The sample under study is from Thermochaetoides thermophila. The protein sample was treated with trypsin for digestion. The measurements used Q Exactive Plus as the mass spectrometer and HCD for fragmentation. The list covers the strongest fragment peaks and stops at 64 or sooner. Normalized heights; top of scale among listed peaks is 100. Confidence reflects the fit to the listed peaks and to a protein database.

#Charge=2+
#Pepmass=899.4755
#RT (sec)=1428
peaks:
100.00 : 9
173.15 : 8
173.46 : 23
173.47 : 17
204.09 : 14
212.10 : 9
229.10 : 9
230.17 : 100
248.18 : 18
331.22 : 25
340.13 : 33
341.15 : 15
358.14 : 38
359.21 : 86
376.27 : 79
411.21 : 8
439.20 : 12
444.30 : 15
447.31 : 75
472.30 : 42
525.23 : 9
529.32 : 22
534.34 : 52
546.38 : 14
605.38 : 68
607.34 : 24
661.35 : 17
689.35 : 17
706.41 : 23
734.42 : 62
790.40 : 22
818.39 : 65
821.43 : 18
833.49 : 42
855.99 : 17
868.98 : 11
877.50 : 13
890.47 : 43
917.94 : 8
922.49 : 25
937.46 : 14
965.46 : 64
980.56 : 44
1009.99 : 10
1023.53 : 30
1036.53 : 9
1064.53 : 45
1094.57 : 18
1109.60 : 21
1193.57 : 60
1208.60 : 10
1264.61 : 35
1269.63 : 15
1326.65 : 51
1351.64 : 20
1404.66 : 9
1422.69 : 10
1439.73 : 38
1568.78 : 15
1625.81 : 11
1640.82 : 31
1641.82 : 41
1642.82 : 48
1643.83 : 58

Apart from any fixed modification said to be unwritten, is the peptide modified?
Yes. On the peptide: a TMT 6/10/11-plex tag on the N-terminus, carbamidomethylation on C4 and a TMT 6/10/11-plex tag on K12.

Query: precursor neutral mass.
Evaluating 2 × (m/z − 1.00728) gives 1796.936 Da.

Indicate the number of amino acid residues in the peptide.
A total of 12 residues.

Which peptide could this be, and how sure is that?
1. (+229.16)-ELGC(+57.02)EFVEASAK(+229.16) (prob. 0.99)

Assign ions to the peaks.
{"whole tag": 230.17, "a1": 331.22, "b1": 359.21, "y1": 376.27, "a2": 444.30, "y2": 447.31, "b2": 472.30, "b3": 529.32, "y3": 534.34, "y4": 605.38, "a4": 661.35, "b4": 689.35, "y5": 734.42, "a5": 790.40, "b5": 818.39, "y6": 833.49, "parent-18(2+)": 890.47, "a6": 937.46, "b6": 965.46, "y7": 980.56, "a7": 1036.53, "b7": 1064.53, "y8": 1109.60, "b8": 1193.57, "b9": 1264.61, "y9": 1269.63, "y10": 1326.65, "b10": 1351.64, "b11-18": 1404.66, "b11": 1422.69, "y11": 1439.73}

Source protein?
Ras-like protein (CTHT_0051640, G0SDF9, Chaetomium thermophilum), residues 157 to 168.

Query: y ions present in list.
y1, y2, y3, y4, y5, y6, y7, y8, y9, y10 and y11.

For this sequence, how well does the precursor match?
The error is -1.1 ppm relative to the theoretical m/z of 899.4765.